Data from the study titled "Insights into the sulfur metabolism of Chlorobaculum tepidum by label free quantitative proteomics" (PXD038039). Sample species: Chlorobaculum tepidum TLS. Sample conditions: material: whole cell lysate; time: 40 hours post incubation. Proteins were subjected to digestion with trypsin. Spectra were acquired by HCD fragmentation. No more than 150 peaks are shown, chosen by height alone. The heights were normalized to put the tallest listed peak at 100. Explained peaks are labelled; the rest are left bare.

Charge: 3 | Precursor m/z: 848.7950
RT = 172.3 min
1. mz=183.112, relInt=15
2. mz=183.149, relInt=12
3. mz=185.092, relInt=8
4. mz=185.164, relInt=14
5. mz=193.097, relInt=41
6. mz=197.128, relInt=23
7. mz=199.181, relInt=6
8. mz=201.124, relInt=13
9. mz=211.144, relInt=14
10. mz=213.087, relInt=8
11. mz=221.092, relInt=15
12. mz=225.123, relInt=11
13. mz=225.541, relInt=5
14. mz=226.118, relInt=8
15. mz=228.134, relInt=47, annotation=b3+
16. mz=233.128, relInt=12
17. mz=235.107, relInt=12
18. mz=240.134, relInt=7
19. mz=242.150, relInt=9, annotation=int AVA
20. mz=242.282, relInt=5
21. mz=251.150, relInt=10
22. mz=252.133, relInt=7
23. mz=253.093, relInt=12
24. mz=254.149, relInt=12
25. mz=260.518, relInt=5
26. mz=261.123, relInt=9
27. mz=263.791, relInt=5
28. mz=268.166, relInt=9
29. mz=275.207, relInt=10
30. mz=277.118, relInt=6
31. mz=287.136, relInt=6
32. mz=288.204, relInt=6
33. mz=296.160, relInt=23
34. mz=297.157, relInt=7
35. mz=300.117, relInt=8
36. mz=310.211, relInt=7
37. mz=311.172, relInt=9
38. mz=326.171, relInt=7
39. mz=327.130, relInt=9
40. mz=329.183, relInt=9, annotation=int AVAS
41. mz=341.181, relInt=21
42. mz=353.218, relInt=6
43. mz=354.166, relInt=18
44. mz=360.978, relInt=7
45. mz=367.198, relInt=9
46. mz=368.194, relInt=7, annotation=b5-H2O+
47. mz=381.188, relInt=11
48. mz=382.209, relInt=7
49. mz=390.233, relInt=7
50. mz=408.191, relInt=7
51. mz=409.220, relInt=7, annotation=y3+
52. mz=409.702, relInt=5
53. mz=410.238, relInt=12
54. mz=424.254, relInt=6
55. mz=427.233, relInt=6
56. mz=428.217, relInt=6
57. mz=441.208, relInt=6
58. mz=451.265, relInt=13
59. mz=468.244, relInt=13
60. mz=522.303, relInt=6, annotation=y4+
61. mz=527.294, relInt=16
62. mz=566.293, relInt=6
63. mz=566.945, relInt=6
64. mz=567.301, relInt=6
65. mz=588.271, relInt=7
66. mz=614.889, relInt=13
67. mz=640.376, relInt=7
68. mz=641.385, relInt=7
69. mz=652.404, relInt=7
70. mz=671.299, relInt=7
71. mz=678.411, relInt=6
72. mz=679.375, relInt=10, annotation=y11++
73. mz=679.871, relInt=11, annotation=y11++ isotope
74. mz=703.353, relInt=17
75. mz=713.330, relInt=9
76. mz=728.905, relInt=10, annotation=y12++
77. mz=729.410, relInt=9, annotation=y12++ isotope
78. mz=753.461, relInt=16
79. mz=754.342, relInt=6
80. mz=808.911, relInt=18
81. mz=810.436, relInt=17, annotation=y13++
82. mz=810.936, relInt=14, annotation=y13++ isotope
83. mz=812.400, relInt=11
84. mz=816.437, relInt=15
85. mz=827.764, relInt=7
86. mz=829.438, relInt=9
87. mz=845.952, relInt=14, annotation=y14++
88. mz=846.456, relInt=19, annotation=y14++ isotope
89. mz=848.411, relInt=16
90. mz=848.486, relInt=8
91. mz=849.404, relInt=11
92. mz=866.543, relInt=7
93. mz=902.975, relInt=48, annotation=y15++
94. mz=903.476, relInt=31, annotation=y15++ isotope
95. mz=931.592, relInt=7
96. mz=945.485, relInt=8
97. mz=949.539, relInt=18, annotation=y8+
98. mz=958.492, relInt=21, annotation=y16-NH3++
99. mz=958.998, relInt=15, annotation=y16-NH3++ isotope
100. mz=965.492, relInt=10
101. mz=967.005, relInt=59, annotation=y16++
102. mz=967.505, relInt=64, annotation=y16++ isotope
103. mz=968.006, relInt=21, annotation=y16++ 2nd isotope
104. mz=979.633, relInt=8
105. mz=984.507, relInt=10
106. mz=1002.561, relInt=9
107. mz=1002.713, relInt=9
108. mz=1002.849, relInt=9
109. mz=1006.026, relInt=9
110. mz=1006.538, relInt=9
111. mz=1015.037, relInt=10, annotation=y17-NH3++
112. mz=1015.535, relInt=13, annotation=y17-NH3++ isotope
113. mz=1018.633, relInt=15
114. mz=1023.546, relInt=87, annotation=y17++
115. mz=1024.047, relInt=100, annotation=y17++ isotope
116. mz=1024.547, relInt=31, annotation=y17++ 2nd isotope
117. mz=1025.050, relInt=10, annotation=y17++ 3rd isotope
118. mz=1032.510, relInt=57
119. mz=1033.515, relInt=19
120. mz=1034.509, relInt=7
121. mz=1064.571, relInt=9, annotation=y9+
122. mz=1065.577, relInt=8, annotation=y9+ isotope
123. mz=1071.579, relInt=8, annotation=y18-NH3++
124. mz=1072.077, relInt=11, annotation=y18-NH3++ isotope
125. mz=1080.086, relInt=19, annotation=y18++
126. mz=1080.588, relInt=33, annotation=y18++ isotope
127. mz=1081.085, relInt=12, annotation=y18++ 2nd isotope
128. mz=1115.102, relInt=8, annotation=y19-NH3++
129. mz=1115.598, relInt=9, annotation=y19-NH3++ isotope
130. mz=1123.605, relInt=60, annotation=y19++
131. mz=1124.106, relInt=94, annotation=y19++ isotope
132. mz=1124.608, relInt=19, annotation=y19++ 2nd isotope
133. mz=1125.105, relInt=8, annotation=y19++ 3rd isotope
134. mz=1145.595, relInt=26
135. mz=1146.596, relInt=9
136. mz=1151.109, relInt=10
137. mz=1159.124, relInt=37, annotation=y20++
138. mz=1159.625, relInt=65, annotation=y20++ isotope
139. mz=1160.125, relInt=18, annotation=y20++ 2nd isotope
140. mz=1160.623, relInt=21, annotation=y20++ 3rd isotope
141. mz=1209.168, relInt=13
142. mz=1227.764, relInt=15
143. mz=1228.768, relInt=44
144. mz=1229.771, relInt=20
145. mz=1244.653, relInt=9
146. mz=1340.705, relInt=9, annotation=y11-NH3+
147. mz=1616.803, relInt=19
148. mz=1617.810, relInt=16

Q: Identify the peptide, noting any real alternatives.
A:
1. GAVASLLQNAYVHRDQVSLISFR (0.99)

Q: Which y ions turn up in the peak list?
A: y3, y4, y8, y9, y11, y12, y13, y14, y15, y16, y17, y18, y19 and y20.

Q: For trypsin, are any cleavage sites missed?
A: 1, on the C-terminal side of R14.

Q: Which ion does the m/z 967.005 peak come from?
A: That peak, m/z 967.005, is y16++: the last 16 residues (QNAYVHRDQVSLISFR), charge 2+.

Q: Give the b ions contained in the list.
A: b3.